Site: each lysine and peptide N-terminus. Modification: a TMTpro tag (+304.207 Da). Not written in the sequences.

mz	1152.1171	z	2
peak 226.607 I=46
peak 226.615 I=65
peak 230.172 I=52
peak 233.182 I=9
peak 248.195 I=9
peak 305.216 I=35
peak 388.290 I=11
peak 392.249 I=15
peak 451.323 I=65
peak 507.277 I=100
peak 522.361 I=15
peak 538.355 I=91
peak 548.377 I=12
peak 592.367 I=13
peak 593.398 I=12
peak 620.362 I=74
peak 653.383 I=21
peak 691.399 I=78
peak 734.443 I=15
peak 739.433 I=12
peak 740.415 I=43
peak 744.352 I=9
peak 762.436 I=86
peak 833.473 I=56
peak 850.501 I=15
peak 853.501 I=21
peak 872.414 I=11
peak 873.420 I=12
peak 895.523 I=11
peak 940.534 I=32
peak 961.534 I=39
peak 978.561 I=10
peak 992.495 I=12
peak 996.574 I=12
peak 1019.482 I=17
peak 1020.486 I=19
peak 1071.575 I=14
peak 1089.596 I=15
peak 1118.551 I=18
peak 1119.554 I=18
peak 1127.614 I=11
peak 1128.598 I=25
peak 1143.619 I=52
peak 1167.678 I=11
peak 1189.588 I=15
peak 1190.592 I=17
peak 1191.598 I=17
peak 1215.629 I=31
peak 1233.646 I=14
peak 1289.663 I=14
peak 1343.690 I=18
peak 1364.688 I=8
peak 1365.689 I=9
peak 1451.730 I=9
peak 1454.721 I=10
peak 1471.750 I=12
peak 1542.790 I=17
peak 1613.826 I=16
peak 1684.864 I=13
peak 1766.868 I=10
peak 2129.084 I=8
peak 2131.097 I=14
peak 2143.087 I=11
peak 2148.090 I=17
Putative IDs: {"SDIAAAQQSGMSLSNSK": "99%"}
Modified residues: only the fixed ones; Formula: C83[13C]14H165N23[15N]4O34S; Cleavages seen: 15 of 16; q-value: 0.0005; Organism: Mus musculus; Neutral mass: 2302.220 Da; Order not fixed by the main ion series: S14-N15
Identified fragments:
- y1, 451.323
- y2, 538.355
- y4, 739.433
- y8, 1127.614
- b1, 392.249
- b2, 507.277
- b3, 620.362
- b4, 691.399
- b5, 762.436
- b6, 833.473
- b7, 961.534
- b8, 1089.596
- b10, 1233.646
- b11, 1364.688
- b12, 1451.730
- b8-18, 1071.575
- b10-18, 1215.629
- a3, 592.367
- a5, 734.443
- cleaved tag, 305.216
- b11 13C, 1365.689

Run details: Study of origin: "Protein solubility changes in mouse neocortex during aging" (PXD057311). The biological source of the sample is Mus musculus. Neocortex tissue fractions run on short gels, in-gel trypsin digestion, TMT 18-plex labelling, pooling, basic pH reverse phase fractionation, nano C18 LC-MS/MS (90 min gradient) in data-dependent HCD mode on an Orbitrap. Sample conditions: run type: fraction series; material: neocortex; fraction: basic pH fraction 64. Proteins were cut into peptides with trypsin. Instrument used: Orbitrap Exploris 480. Fragmentation used: HCD.